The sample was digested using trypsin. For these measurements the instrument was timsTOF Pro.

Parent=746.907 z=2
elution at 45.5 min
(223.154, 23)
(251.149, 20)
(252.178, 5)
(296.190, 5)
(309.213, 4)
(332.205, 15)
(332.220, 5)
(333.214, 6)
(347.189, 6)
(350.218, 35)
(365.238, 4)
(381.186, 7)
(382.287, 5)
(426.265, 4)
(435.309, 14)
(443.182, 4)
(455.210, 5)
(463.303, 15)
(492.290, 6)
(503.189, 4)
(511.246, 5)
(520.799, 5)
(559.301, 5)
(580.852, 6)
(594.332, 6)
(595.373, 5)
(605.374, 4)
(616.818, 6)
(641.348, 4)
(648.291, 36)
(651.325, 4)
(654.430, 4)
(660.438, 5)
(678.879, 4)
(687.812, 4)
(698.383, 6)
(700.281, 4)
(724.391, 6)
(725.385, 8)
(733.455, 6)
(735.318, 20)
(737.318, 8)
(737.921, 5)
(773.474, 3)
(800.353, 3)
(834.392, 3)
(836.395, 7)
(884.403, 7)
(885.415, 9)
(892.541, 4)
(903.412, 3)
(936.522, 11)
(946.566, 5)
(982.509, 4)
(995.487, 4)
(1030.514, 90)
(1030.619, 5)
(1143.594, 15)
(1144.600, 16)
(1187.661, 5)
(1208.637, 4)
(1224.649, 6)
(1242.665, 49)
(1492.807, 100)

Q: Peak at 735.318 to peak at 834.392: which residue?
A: Observed 99.074, residue mass 99.068, matched to valine (V).

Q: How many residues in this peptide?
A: Its length is 13 residues.

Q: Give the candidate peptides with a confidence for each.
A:
1) HLVLPVVSHGFC(+57.02)K | confident, 99%

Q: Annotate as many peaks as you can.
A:
648.291,y5
735.318,y6
834.392,y7
1030.514,y9
1143.594,y10
1242.665,y11
251.149,b2
350.218,b3
463.303,b4
1224.649,y11-18
332.205,b3-18
223.154,a2
435.309,a4
1492.807,parent
381.186,int(VSHG)
1144.600,y10 iso1